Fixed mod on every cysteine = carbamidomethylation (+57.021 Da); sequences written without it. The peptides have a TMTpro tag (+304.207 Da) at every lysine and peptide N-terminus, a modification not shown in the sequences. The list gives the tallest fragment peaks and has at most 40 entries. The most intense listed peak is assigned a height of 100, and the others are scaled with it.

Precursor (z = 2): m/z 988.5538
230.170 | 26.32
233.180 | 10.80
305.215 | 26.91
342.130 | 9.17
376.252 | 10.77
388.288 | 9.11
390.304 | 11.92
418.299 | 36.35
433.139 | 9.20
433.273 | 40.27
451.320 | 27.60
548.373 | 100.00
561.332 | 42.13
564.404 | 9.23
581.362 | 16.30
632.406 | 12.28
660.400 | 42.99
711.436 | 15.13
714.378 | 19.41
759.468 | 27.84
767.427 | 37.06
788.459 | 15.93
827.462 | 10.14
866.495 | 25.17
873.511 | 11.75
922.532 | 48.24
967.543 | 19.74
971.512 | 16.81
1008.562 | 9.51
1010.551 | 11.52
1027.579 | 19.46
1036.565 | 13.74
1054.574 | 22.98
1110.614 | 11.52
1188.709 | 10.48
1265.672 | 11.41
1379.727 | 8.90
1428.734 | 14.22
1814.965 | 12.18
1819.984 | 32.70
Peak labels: [(451.320, "y1"), (548.373, "y2"), (711.436, "y3"), (922.532, "y5"), (1110.614, "y7"), (418.299, "b1"), (581.362, "b2"), (767.427, "b4"), (866.495, "b5"), (967.543, "b6"), (1054.574, "b7"), (1265.672, "b9"), (1428.734, "b10"), (1036.565, "b7-H2O"), (390.304, "a1"), (305.215, "whole tag")]
Sequence: LYGEVTSPNYPK, 99%
Monoisotopic mass: 1975.0912 Da | Bonds covered: 9 of 11 | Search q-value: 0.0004 | Species: Python bivittatus | Precursor neutral mass: 1975.093 Da | Residues whose order the peaks leave open: G3-E4, P8-N9

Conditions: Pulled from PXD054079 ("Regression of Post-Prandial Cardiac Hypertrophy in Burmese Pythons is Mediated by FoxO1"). Species of origin: Python bivittatus. Sample details: material: heart ventricle tissue; mixed: pooled feeding timepoints (TMT multiplex). The proteins underwent trypsin digestion. These spectra were measured on Q Exactive HF-X. These are deconvoluted peaks, so an ion of higher charge, the precursor included, can appear at its 1+ m/z.